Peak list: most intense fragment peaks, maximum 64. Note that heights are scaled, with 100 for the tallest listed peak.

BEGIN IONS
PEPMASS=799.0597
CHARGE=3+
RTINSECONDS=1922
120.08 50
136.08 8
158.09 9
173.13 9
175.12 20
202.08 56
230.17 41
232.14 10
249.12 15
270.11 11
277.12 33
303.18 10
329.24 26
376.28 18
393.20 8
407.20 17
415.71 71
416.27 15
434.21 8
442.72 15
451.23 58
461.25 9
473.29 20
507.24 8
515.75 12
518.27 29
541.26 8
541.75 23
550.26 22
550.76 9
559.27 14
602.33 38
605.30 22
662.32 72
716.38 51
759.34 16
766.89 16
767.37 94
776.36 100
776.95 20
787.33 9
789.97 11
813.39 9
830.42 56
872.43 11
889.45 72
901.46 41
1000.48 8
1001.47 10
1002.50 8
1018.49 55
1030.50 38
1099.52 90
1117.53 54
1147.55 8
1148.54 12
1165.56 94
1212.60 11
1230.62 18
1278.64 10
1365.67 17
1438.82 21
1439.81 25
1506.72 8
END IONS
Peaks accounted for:
175.12,y(1)
232.14,y(2)
303.18,y(3)
461.25,y(5)
518.27,y(6)
605.30,y(7)
662.32,y(8)
776.36,y(9)
889.45,y(10)
1018.49,y(11)
1165.56,y(12)
1278.64,y(13)
1365.67,y(14)
329.24,b(1)
416.27,b(2)
473.29,b(3)
602.33,b(4)
716.38,b(5)
830.42,b(6)
901.46,b(7)
1030.50,b(8)
1117.53,b(9)
1230.62,b(10)
1506.72,b(12)
158.09,y(1)-17
759.34,y(9)-17
872.43,y(10)-17
1000.48,y(11)-18
1001.47,y(11)-17
1147.55,y(12)-18
1148.54,y(12)-17
813.39,b(6)-17
1099.52,b(9)-18
1212.60,b(10)-18
1002.50,a(8)
249.12,int FE-28
277.12,int FE
120.08,F immonium
230.17,intact tag
Best candidate: [+229.1629]-VSGENNAESIFEINGSGGTAGR (99%)
Modifications: a TMT 6/10/11-plex tag on the N-terminus | Elemental formula: C96[13C]4H160N29[15N]O38 | Calculated monoisotopic mass: 2394.1614 Da | Matched intensity: 68% | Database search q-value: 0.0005 | Order taken from the database: G18-T19

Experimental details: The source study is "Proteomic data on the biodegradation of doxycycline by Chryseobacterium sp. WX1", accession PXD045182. Sample source (organism): Chryseobacterium sp. P567. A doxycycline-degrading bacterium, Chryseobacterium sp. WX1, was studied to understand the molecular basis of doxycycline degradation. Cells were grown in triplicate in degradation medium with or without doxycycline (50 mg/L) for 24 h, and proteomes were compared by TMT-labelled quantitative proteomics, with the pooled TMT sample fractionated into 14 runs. Experimental condition: strain: WX1; material: cells; time: 24 h; medium: doxycycline degradation medium. Digestion protease: trypsin. Instrument: Orbitrap Exploris 480, HCD.